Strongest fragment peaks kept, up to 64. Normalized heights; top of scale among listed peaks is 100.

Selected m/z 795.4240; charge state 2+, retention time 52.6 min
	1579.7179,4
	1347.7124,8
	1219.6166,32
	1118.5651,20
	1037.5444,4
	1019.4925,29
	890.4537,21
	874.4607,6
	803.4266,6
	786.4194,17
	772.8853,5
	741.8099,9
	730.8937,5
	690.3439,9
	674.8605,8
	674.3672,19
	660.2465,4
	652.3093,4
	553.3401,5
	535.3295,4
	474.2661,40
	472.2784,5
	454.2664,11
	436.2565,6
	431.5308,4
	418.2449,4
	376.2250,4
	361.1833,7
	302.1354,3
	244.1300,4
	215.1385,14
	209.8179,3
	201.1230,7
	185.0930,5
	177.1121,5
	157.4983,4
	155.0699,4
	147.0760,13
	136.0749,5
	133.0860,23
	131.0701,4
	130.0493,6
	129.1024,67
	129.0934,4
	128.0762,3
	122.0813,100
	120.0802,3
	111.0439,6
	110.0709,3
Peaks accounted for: y3 +RAD = 361.18, y4 +I = 474.27, y6 +TD = 690.34, y7 +I = 803.43, y8 +S = 890.45, y9 +E = 1019.49, y10 +V = 1118.57, y11 +T = 1219.62, y12 +K = 1347.71, y12(2+) = 674.37, y13(2+) +I = 730.89, b4 = 472.28, b4-18 = 454.27, b5-18 = 553.34, a2 = 215.14, parent-18(2+) = 786.42, int(TV) = 201.12
Top candidate: EIKTVESITDIRAD - confident
Bond coverage: 10 of 13; Source protein: Lysosome-associated membrane glycoprotein 1 (LAMP1, P11279); Protein's organism: Homo sapiens; Neutral mass: 1588.833 Da; Stretches of unproven order: T9-D10, R12-D14

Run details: Derived from Homo sapiens. The sample: material: EBV-transformed B cell line, HLA-DQ peptidome. No digest: the peptides were measured without adding a protease. MS2 spectra: HCD, acquired on Q Exactive.